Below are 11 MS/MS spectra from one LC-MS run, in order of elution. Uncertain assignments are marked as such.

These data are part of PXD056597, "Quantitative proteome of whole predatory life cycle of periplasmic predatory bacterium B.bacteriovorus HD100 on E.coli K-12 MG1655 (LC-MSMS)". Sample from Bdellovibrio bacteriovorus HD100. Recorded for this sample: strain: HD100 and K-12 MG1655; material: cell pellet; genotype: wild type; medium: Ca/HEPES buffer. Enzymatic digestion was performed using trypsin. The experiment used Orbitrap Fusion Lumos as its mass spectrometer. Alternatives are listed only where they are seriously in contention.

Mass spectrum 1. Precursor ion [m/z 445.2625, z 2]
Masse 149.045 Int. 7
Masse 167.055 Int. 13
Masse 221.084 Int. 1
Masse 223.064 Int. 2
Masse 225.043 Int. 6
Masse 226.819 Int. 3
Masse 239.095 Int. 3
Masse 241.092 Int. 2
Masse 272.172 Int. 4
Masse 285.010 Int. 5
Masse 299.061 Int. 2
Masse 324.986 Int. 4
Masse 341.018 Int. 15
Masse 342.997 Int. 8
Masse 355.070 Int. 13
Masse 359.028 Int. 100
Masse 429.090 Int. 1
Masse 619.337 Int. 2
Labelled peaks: no ion series assigned
Leading candidate: none found

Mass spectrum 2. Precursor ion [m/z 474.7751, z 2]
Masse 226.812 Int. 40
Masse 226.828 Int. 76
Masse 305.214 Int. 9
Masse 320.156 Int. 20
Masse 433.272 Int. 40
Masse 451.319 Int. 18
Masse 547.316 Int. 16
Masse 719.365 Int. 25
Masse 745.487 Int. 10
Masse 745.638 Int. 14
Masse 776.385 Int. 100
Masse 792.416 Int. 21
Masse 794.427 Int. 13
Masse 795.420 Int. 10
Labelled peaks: no ion series assigned
Leading candidate: not identified

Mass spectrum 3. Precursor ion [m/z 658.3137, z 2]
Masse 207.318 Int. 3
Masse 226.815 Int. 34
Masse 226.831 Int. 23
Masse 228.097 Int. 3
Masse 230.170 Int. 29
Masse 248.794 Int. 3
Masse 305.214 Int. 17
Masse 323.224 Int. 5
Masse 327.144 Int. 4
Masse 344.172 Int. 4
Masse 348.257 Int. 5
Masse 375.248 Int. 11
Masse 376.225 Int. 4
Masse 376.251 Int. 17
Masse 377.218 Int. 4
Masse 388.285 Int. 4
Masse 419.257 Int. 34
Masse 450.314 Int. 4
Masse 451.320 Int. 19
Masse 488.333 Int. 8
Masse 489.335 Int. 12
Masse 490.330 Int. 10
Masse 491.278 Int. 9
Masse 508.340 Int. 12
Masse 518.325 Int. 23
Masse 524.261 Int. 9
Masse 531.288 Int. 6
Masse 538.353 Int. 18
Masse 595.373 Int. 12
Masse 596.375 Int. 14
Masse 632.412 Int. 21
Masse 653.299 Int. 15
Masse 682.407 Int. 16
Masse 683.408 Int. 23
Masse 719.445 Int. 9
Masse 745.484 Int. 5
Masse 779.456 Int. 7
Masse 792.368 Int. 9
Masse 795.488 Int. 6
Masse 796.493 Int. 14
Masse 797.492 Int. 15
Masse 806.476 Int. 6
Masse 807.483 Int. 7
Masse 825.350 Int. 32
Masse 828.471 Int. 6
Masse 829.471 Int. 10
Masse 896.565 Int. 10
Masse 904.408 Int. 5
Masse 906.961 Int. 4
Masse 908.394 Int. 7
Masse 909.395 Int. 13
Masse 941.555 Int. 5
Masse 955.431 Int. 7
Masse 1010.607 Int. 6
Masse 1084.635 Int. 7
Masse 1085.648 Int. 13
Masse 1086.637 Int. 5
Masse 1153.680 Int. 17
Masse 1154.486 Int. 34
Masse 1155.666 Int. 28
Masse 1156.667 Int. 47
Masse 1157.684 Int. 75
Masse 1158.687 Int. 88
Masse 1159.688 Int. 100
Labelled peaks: 825.350 (y6), 376.251 (b1), 305.214 (whole tag), 653.299 (y4), 491.278 (b2), 792.368 (b5), 524.261 (y3), 955.431 (b6), 348.257 (a1), 344.172 (y2-NH3)
Leading candidate: [+304.2071]-ADGDEYWR (prob. 75%); alternatively another sequence or form (prob. 25%)

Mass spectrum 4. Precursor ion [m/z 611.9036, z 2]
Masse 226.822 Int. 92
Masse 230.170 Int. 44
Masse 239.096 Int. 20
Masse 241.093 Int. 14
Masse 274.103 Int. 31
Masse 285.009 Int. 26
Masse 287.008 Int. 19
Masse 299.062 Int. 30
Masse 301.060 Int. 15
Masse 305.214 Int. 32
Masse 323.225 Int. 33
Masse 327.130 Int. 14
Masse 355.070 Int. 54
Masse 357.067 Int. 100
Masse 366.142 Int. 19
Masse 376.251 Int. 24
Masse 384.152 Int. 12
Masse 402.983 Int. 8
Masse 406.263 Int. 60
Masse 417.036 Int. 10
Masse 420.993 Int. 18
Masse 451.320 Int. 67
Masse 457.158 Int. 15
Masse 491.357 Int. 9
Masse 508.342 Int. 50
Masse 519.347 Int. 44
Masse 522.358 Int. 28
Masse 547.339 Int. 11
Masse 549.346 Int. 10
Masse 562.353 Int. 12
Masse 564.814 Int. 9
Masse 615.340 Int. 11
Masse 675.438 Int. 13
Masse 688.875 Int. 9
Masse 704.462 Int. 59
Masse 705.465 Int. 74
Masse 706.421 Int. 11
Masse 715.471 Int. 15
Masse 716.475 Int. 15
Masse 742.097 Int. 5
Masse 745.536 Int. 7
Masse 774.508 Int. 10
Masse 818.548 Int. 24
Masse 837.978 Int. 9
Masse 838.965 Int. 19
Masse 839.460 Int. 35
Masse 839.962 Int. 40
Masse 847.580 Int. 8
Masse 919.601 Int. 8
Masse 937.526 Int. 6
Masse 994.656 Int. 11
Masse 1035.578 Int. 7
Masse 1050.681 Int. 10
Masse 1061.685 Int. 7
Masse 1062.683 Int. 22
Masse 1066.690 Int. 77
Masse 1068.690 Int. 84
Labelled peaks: no ion series assigned
Leading candidate: no peptide assigned

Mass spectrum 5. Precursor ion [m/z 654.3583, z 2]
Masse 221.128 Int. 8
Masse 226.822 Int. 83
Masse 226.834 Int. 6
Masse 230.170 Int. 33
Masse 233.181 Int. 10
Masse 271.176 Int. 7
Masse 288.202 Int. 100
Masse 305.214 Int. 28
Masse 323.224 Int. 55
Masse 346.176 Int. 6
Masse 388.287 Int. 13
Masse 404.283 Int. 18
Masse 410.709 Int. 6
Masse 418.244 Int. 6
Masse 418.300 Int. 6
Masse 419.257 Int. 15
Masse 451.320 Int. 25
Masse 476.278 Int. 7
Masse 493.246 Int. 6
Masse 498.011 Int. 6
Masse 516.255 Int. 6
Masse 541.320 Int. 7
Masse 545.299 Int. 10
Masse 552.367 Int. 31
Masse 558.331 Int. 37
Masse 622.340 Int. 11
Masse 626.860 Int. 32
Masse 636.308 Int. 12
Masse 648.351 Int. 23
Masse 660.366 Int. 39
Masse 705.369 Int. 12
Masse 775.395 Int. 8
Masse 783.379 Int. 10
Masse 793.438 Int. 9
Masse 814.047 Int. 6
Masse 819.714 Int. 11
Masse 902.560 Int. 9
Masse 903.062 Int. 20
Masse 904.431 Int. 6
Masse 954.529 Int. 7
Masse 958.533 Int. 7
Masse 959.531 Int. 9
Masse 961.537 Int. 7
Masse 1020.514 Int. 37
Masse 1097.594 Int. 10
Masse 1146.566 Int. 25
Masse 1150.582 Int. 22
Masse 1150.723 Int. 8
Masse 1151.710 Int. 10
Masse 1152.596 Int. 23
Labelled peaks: 288.202 (y2), 660.366 (y6), 1020.514 (b7), 305.214 (whole tag), 648.351 (b3), 404.283 (b1), 705.369 (b4), 775.395 (y7), 271.176 (y2-NH3), 904.431 (y8)
Leading candidate: [+304.2071]-VEDGLSDIR (prob. 75%); alternatively another sequence or form (prob. 25%)

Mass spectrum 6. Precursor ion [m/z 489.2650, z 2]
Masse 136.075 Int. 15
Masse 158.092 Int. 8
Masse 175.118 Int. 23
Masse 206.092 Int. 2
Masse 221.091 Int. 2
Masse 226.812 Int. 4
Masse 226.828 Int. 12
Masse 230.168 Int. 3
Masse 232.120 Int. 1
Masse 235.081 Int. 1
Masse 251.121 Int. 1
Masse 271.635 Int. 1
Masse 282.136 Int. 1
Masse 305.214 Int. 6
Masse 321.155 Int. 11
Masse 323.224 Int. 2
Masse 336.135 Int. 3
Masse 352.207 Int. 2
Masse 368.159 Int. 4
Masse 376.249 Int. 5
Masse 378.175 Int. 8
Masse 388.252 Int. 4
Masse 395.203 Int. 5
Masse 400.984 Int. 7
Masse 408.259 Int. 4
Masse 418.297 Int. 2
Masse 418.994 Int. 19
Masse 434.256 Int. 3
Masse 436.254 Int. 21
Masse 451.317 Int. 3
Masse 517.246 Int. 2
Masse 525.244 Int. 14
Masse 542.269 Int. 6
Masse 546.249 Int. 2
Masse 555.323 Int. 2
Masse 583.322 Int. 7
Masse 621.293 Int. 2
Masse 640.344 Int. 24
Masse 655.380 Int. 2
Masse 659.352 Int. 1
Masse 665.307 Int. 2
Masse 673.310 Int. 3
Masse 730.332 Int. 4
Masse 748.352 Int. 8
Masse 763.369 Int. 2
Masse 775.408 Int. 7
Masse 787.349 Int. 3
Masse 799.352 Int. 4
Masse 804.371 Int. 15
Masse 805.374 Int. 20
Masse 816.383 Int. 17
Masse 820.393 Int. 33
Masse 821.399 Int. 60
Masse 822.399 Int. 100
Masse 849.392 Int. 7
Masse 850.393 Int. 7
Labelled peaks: no ion series assigned
Leading candidate: none found

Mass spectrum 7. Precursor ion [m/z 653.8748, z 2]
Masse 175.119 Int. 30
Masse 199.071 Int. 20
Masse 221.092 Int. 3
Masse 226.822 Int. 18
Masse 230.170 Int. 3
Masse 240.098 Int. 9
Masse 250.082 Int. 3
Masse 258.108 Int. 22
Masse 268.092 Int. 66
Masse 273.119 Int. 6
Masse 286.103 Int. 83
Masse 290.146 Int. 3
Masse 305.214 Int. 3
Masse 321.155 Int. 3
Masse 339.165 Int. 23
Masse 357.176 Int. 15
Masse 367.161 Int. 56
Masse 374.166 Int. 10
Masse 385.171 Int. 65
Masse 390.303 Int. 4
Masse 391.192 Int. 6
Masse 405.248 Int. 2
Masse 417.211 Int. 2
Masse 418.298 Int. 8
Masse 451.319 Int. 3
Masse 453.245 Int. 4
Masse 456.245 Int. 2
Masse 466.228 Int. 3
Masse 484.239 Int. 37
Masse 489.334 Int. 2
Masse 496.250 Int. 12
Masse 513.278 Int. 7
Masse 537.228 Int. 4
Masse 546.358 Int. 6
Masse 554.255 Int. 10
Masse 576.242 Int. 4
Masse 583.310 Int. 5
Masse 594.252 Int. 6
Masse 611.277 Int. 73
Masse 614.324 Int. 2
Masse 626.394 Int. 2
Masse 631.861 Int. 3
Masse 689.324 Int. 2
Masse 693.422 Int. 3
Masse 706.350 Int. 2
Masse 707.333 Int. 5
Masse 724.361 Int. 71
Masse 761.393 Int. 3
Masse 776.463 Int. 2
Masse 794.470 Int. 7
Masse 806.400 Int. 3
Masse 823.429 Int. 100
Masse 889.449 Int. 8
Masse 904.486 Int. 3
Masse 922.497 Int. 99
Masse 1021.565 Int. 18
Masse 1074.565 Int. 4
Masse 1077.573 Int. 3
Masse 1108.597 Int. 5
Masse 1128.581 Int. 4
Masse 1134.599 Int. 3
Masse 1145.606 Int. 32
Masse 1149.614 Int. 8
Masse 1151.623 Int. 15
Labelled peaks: 175.119 (y1), 496.250 (y5-NH3), 418.298 (b1), 889.449 (y8), 513.278 (y5), 794.470 (b4), 546.358 (b2), 390.303 (a1), 305.214 (whole tag), 761.393 (y7), 693.422 (b3), 614.324 (y6), 776.463 (b4-H2O)
Leading candidate: [+304.2071]-IQFTPPGSR (prob. 80%); alternatively another sequence or form (prob. 20%)

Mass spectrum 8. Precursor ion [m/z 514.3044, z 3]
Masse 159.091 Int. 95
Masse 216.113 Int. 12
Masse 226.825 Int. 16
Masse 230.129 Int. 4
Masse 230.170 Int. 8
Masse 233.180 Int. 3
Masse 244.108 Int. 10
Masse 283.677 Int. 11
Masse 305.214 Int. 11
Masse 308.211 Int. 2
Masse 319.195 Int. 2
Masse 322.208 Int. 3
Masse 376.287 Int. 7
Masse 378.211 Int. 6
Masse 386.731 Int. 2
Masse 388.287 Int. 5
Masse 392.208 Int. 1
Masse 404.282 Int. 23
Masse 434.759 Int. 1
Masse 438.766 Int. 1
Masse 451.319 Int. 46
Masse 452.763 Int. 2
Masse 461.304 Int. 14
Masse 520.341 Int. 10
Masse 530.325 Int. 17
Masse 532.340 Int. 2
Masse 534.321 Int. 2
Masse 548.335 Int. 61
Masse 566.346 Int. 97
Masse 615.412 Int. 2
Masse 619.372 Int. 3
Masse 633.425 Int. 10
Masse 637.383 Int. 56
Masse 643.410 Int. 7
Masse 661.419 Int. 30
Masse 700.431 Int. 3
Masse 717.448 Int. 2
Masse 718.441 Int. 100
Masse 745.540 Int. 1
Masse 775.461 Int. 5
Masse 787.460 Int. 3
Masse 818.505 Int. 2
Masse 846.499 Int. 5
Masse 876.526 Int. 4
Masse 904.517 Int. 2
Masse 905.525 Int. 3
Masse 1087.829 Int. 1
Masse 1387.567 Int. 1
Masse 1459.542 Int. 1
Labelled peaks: no ion series assigned
Leading candidate: no confident match

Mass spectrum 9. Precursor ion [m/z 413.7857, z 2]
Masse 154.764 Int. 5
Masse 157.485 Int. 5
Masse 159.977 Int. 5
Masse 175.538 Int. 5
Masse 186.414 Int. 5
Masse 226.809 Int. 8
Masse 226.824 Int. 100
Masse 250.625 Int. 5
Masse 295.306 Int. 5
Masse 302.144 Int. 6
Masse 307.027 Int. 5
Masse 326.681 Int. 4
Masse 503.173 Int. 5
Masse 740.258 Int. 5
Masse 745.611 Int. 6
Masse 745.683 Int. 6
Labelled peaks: no ion series assigned
Leading candidate: unassigned

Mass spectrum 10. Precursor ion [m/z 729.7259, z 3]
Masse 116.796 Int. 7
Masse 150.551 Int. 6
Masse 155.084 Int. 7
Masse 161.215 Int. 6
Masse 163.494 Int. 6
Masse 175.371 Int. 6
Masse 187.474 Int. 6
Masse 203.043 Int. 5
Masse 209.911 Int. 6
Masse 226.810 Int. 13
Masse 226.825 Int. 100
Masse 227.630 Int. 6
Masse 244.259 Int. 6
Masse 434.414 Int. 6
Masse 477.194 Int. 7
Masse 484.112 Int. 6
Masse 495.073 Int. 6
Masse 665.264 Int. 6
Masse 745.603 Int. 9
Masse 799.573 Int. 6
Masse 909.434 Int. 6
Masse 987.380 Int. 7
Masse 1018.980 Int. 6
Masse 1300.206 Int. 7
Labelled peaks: no ion series assigned
Leading candidate: no confident match

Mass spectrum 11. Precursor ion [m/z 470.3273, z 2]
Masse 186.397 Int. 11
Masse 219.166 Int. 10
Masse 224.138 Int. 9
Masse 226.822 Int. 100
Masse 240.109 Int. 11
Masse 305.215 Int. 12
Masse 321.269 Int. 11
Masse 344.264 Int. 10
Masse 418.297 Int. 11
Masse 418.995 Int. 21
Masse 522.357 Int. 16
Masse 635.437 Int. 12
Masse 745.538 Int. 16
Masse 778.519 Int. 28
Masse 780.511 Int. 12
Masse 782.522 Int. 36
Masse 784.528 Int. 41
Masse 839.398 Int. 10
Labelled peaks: no ion series assigned
Leading candidate: not identified